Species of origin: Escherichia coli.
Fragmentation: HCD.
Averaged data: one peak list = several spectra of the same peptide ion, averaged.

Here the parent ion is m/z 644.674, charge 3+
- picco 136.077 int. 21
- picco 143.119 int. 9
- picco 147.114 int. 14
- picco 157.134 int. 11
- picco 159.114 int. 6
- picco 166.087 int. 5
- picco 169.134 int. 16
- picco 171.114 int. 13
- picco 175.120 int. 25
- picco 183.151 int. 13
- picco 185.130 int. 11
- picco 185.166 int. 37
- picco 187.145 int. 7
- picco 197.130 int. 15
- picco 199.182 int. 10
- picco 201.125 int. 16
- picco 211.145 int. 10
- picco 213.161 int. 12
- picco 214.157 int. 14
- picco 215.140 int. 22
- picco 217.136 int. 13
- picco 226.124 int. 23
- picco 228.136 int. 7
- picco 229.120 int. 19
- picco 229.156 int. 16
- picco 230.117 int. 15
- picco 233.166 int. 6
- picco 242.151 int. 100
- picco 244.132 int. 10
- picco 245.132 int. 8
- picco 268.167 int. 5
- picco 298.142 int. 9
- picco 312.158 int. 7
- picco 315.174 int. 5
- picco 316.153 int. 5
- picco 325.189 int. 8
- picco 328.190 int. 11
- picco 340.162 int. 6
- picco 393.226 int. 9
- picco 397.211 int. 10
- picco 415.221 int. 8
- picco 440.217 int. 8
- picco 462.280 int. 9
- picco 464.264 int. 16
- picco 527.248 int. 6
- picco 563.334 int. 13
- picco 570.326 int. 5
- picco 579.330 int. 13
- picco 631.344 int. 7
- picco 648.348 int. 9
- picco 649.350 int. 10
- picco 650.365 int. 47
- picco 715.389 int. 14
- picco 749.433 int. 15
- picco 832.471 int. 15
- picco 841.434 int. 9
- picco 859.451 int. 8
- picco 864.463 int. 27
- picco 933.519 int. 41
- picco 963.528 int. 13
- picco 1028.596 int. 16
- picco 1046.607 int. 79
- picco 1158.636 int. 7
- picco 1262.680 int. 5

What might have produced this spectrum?
LDSVIESPQVDVSVAAFR
Estimated probability: 99%

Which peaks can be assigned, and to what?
{"175.120": "y1", "393.226": "y3", "464.264": "y4", "563.334": "y5", "650.365": "y6", "749.433": "y7", "864.463": "y8", "963.528": "y9", "229.120": "b2", "316.153": "b3", "415.221": "b4", "841.434": "b8", "298.142": "b3-H2O", "397.211": "b4-H2O", "201.125": "a2", "242.151": "internal VAA", "325.189": "internal PQV", "440.217": "internal PQVD"}

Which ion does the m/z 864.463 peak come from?
m/z 864.463 corresponds to y8, i.e. the last 8 residues (DVSVAAFR), charge 1+.

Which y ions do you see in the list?
y1, y3, y4, y5, y6, y7, y8 and y9.

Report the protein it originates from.
Putative polysaccharide export protein GfcE (gfcE, P0A932), residues 152 to 169.